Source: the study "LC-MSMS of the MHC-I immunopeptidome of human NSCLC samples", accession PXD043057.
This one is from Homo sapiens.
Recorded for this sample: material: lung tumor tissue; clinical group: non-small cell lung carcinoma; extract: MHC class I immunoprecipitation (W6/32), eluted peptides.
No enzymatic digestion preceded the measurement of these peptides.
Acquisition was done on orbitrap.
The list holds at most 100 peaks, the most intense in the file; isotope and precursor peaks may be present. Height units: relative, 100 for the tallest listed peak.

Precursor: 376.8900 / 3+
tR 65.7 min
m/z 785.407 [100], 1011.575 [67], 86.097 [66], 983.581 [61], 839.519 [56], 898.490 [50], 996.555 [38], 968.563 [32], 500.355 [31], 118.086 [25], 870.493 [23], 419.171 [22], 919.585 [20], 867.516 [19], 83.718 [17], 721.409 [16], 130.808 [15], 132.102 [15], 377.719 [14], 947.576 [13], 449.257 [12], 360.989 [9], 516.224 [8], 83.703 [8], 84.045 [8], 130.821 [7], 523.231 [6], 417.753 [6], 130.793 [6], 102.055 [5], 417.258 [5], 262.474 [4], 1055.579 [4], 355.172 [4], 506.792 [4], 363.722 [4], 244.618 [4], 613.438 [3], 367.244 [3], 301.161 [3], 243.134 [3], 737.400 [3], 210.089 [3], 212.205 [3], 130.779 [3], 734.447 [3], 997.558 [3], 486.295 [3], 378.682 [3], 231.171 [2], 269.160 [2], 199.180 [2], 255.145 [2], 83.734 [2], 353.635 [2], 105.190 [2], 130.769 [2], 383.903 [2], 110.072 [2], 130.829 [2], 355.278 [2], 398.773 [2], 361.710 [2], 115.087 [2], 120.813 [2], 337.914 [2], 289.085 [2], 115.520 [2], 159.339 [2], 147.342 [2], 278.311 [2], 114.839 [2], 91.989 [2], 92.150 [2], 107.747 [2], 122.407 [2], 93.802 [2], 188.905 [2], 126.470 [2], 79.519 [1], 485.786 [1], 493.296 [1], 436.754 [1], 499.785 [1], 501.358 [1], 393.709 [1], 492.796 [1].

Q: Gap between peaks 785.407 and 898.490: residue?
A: Measured gap 113.083 versus residue mass 113.084: a match to leucine or isoleucine (L/I).

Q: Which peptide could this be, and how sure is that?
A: M[Oxidation]RDPIRILV
Posterior probability: 99%

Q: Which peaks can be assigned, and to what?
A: 118.09 y1, 231.17 y2, 500.36 y4, 613.44 y5, 419.17 b3, 210.09 b3^2, 516.22 b4, 785.41 b6, 898.49 b7, 1011.58 b8, 355.17 b3-CH4SO, 721.41 b6-CH4SO, 947.58 b8-CH4SO, 870.49 a7, 983.58 a8, 367.24 internal-PIR, 86.10 imm(L/I), 501.36 y4 isotope

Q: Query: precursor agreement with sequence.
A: Calculation gives m/z 376.8901, hence an error of -0.3 ppm.